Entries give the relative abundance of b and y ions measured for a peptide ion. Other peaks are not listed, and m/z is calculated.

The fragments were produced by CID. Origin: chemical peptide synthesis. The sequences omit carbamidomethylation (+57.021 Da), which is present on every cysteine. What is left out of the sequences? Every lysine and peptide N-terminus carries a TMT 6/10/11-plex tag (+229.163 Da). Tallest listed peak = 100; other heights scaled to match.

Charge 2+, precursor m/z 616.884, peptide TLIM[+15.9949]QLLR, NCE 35
(175.119 14.0) "y1+";(288.203 15.8) "y2+";
(331.218 43.8) "b1+";(338.694 1.8) "y5++";
(395.236 3.5) "y6++";(401.287 12.3) "y3+";
(444.302 42.1) "b2+";(451.778 5.3) "y7++";
(529.346 100.0) "y4+";(557.386 96.5) "b3+";
(676.381 21.1) "y5+";(704.421 21.1) "b4+";
(789.465 31.6) "y6+";(832.480 47.4) "b5+";
(902.549 38.6) "y7+";(945.564 45.6) "b6+";
(1058.648 70.2) "b7+"

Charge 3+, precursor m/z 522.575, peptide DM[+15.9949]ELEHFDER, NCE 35
(175.119 4.8) "y1+";(304.162 46.0) "y2+";
(345.197 6.3) "b1+";(352.162 7.9) "y5++";
(419.188 3.2) "y3+";(473.225 3.2) "y7++";
(492.233 3.2) "b2+";(566.257 7.9) "y4+";
(574.268 3.2) "b7++";(611.264 4.8) "y9++";
(621.275 9.5) "b3+";(631.782 100.0) "b8++";
(696.303 4.8) "b9++";(703.316 7.9) "y5+";
(734.359 3.2) "b4+";(832.358 3.2) "y6+";
(863.402 7.9) "b5+"

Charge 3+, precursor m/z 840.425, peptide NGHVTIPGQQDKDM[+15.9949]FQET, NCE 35
(269.650 1.5) "b3++";(319.185 4.5) "b4++";
(344.213 4.5) "b1+";(369.708 10.6) "b5++";
(377.167 1.5) "y3+";(401.235 6.1) "b2+";
(426.250 7.6) "b6++";(474.777 3.0) "b7++";
(503.288 3.0) "b8++";(524.235 4.5) "y4+";
(538.294 21.2) "b3+";(567.317 6.1) "b9++";
(629.795 3.0) "y8++";(631.346 12.1) "b10++";
(637.362 31.8) "b4+";(671.271 10.6) "y5+";
(688.860 15.1) "b11++";(693.824 7.6) "y9++";
(738.410 51.5) "b5+";(757.853 54.5) "y10++";
(786.297 13.6) "y6+";(851.494 100.0) "b6+";
(867.489 31.8) "b12++";(891.432 19.7) "y13++";
(925.002 48.5) "b13++";(941.956 4.5) "y14++";
(948.546 1.5) "b7+";(991.491 3.0) "y15++";
(998.520 45.5) "b14++";(1005.568 6.1) "b8+";
(1072.054 50.0) "b15++";(1088.531 10.6) "y17++";
(1133.626 4.5) "b9+";(1136.083 10.6) "b16++";
(1143.555 18.2) "y7+";(1200.604 3.0) "b17++";
(1258.582 10.6) "y8+";(1261.685 3.0) "b10+";
(1376.712 3.0) "b11+";(1386.641 4.5) "y9+";
(1571.721 1.5) "y11+";(1668.774 12.1) "y12+"

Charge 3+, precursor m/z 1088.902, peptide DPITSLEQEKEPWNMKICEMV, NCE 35
(345.197 24.0) "b1+";(442.250 2.0) "b2+";
(555.334 5.0) "b3+";(570.295 1.0) "y7++";
(656.382 4.0) "b4+";(720.356 1.0) "y9++";
(743.414 6.0) "b5+";(768.882 3.0) "y10++";
(800.453 25.0) "b10++";(833.404 3.0) "y11++";
(856.498 10.0) "b6+";(864.975 77.0) "b11++";
(913.501 6.0) "b12++";(985.540 16.0) "b7+";
(1006.541 100.0) "b13++";(1008.542 17.0) "y6+";
(1012.033 17.0) "y12++";(1063.562 11.0) "b14++";
(1076.554 2.0) "y13++";(1113.599 7.0) "b8+";
(1129.082 8.0) "b15++";(1139.582 9.0) "y7+";
(1140.583 18.0) "y14++";(1205.104 5.0) "y15++";
(1242.641 10.0) "b9+";(1253.625 10.0) "y8+";
(1261.646 6.0) "y16++";(1305.162 10.0) "y17++";
(1307.711 3.0) "b16++";(1355.686 11.0) "y18++";
(1364.253 3.0) "b17++";(1412.228 3.0) "y19++";
(1439.705 4.0) "y9+";(1444.269 3.0) "b18++";
(1460.755 72.0) "y20++";(1508.790 4.0) "b19++";
(1536.757 39.0) "y10+";(1574.310 3.0) "b20++";
(1599.899 2.0) "b10+";(1665.800 5.0) "y11+";
(1728.942 5.0) "b11+"

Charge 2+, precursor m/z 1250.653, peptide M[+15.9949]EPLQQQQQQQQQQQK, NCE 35
(376.276 14.3) "y1+";(377.206 9.5) "b1+";
(504.334 14.3) "y2+";(506.248 9.5) "b2+";
(632.393 47.6) "y3+";(760.451 57.1) "y4+";
(828.934 14.3) "y11++";(844.444 33.3) "b5+";
(888.510 9.5) "y5+";(972.502 9.5) "b6+";
(998.032 33.3) "y14++";(1016.569 71.4) "y6+";
(1062.553 9.5) "y15++";(1100.561 52.4) "b7+";
(1144.627 42.8) "y7+";(1228.619 57.1) "b8+";
(1272.686 14.3) "y8+";(1356.678 76.2) "b9+";
(1400.744 100.0) "y9+";(1484.736 38.1) "b10+";
(1528.803 57.1) "y10+";(1612.795 61.9) "b11+";
(1656.861 61.9) "y11+";(1784.920 4.8) "y12+";
(1868.912 38.1) "b13+";(1995.057 81.0) "y14+"